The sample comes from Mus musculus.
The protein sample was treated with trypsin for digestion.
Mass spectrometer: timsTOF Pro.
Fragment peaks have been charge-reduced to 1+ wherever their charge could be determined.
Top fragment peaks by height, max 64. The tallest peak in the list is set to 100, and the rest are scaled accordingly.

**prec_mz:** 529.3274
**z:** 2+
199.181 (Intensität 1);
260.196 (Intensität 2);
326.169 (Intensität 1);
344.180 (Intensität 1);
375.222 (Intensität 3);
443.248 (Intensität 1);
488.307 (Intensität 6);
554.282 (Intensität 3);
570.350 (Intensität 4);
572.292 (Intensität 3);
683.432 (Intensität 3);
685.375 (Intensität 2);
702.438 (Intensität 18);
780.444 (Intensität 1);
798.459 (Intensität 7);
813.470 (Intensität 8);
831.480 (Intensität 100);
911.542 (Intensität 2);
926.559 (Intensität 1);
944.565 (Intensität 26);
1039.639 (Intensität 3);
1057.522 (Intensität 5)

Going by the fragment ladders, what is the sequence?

For precursor m/z 529.3274 and charge 2+: neutral mass 1056.640 Da.

Here is the y series, read from the C-terminus and starting from water plus a proton (19.018):
y2 260.196: +241.178 = perhaps K + L/I (order unknown)
y3 375.222: +115.026 = D
y4 488.307: +113.085 = L/I
y? 702.438: +214.131 = perhaps L/I + T (order unknown)
y? 831.480: +129.042 = E
y? 944.565: +113.085 = L/I
Subtract the last y ion from the whole peptide (MH+): 113.08 = L/I

b ions: N-terminus first, starting mass one proton (1.007):
b? 570.350: +569.343 = an open gap
b? 683.432: +113.082 = L/I
b? 798.459: +115.027 = D
b? 911.542: +113.083 = L/I
Last b ion to whole peptide (MH+, less water): 128.09 = K

Combined: LLE(214.131 Da)LDLK. These steps give only the mass of each gap. I and L are not distinguished.

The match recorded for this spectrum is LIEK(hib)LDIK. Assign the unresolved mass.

The gap of 214.131 is K(hib), calculated 214.132.
Whole peptide: calculated 1056.643 Da, measured 1056.640.

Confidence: highly likely, 90%
Fragment ions: y2 260.196 | y3 375.222 | y4 488.307 | y5 702.438 | y6 831.480 | y7 944.565 | b4 570.350 | b5 683.432 | b6 798.459 | b7 911.542 | y6-18 813.470 | y7-18 926.559 | b6-18 780.444 | a2 199.181 | internal-EK(hib)-18 326.169 | internal-EK(hib) 344.180 | internal-K(hib)LD 443.248 | internal-EK(hib)LD 572.292